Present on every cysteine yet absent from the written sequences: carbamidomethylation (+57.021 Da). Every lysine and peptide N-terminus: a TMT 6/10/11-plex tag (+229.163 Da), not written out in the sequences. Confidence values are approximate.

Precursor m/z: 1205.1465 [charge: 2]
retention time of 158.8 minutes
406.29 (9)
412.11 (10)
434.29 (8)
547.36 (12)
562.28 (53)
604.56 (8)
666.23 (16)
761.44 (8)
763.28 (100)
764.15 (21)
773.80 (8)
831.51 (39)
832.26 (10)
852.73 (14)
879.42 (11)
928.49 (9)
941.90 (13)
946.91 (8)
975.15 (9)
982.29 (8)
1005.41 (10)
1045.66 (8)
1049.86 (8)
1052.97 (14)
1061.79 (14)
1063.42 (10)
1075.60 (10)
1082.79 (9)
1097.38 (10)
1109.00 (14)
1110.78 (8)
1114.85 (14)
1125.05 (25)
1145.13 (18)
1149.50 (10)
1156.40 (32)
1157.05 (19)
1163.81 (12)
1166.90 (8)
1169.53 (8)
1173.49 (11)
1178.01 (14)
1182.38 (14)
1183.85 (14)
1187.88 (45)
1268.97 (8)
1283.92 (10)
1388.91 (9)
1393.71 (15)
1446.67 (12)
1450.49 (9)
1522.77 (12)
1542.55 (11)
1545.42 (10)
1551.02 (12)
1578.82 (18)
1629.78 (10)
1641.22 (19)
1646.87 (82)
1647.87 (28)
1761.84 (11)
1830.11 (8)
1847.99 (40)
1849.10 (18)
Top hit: FGITN(deam)SLSWQTLGPDWK (prob. 0.98)
Modified residues: deamidation on N5
Elemental formula: C107[13C]8H171N23[15N]2O31
Matched intensity: 45%
Bond coverage: 9 of 16
Source protein: 4-alpha-glucanotransferase (PAPYR_1866, A0ABQ8UTR8)
Protein positions: 774-790
Taxon: Paratrimastix pyriformis
Observed mass: 2408.278 Da
Peak annotations: 406.29 a(2), 434.29 b(2), 547.36 b(3), 562.28 y(2), 763.28 b(5), 764.15 b(5) isotope, 831.51 y(5), 1045.66 y(7), 1173.49 y(8), 1446.67 y(10), 1578.82 b(12), 1629.78 y(12)-17, 1646.87 y(12), 1647.87 y(12) isotope, 1761.84 y(13), 1830.11 b(15)-18, 1847.99 b(15), 1849.10 b(15) isotope

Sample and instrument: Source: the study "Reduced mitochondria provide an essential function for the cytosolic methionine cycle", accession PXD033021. Biological source: Paratrimastix pyriformis. Sample details: material: cells; tmt channels: differential centrifugation subcellular fractions (LOPIT). Peptides were generated by digestion with trypsin. MS instrument: Orbitrap Fusion | fragmentation: CID. Fragment masses are of low resolution, good to about 0.5 m/z.